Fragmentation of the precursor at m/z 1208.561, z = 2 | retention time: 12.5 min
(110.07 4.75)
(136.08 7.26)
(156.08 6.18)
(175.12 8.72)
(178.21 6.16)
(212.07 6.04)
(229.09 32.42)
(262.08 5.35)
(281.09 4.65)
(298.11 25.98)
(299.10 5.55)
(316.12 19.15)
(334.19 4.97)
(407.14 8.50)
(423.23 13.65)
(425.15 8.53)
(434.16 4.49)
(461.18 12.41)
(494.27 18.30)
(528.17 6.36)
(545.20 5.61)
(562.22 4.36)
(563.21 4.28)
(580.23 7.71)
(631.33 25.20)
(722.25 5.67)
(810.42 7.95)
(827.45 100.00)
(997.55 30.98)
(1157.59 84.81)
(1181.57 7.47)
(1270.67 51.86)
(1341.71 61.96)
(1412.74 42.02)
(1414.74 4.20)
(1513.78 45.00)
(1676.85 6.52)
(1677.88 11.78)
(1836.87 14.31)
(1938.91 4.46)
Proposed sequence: NNSYTC[Carbamidomethyl]YTAAIC[Carbamidomethyl]GLPVHATFR
How sure: firm, 99%
Calculated mass: 2415.1100 Da
Explained intensity: 92%
Backbone bonds with an ion: 15 of 20
Measured neutral mass: 2415.107 Da
Order not shown by the fragments: Y4-T5, G13-L14, P15-V16, T19-F20
Matched peaks: 175.12: y1 +R; 423.23: y3 +TF; 494.27: y4 +A; 631.33: y5 +H; 827.45: y7 +PV; 997.55: y9 +GL; 1157.59: y10 +C[Carbamidomethyl]; 1270.67: y11 +I; 1341.71: y12 +A; 1412.74: y13 +A; 1513.78: y14 +T; 1676.85: y15 +Y; 1836.87: y16 +C[Carbamidomethyl]; 229.09: b2 +NN; 316.12: b3 +S; 580.23: b5 +YT; 810.42: y7-17; 212.07: b2-17; 298.11: b3-18; 299.10: b3-17; 461.18: b4-18; 562.22: b5-18; 563.21: b5-17; 722.25: b6-18; 262.08: int. TC[Carbamidomethyl]; 334.19: int. PVH; 407.14: int. YTC[Carbamidomethyl]-18; 425.15: int. YTC[Carbamidomethyl]; 110.07: imm(H); 136.08: imm(Y)

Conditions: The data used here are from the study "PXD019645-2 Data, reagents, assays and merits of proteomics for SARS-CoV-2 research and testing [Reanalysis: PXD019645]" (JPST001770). Digest: trypsin. The instrument used was Orbitrap Fusion Lumos.